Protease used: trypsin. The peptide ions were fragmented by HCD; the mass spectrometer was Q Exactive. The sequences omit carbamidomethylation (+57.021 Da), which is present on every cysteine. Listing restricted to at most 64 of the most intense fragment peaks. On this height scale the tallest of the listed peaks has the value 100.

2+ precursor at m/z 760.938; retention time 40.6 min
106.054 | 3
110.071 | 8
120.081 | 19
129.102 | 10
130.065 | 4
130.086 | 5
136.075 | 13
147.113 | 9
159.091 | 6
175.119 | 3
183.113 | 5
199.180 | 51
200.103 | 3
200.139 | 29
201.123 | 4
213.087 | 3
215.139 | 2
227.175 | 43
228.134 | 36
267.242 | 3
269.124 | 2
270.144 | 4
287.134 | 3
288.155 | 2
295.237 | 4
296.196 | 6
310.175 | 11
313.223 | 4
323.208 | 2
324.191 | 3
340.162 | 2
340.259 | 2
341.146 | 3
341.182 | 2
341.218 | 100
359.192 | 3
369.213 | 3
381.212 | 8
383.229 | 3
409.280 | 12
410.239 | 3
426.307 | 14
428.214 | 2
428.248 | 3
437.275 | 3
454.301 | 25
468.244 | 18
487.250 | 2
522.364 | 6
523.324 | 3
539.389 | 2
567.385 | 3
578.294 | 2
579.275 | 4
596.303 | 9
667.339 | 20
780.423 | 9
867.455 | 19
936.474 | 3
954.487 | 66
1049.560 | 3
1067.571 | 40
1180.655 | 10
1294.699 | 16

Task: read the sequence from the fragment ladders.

The neutral mass is 1519.861 Da for the 2+ precursor at m/z 760.938.

From the C-terminus, the y series, with water plus one proton (19.018) as its origin:
y1 147.113: +128.095 = K
y2 310.175: +163.062 = Y
y3 381.212: +71.037 = A
y4 468.244: +87.032 = S
y5 596.303: +128.059 = Q
y6 667.339: +71.036 = A
y7 780.423: +113.084 = L/I
y8 867.455: +87.032 = S
y9 954.487: +87.032 = S
y10 1067.571: +113.084 = L/I
y11 1180.655: +113.084 = L/I
y12 1294.699: +114.044 = N
Intact peptide (MH+) less the final y ion: 226.17 = a mass that would fit L/I + L/I

For the b series, read from the N-terminus and start from a proton (1.007):
b2 227.175: +226.168 = a mass that would fit L/I + L/I
b3 341.218: +114.043 = N
b4 454.301: +113.083 = L/I
b5 567.385: +113.084 = L/I

Putting the steps together: [gap 226.168]NLLSSLAQSAYK. This is not a full sequence. Each L may be isoleucine.

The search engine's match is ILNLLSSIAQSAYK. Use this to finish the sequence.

IL weighs 226.168, for the gap of 226.168.
Total: 1519.861 Da calculated, 1519.861 Da from the precursor.

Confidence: confident
Identified fragments:
129.102: y1-H2O
130.086: y1-NH3
136.075: Imm-Y
147.113: y1
183.113: internal LS-H2O
199.180: a2
200.103: internal AQ
200.139: internal LN-CO
201.123: internal LS
227.175: b2
228.134: internal LN
269.124: internal AQS-H2O
270.144: internal LSS-H2O
287.134: internal AQS
288.155: internal LSS
310.175: y2
313.223: a3
323.208: b3-H2O
324.191: b3-NH3
341.218: b3
359.192: internal SSIA
381.212: y3
426.307: a4
428.248: internal NLLS
437.275: b4-NH3
454.301: b4
468.244: y4
539.389: a5
567.385: b5
578.294: y5-H2O
579.275: y5-NH3
596.303: y5
667.339: y6
780.423: y7
867.455: y8
936.474: y9-H2O
954.487: y9
1049.560: y10-H2O
1067.571: y10
1180.655: y11
1294.699: y12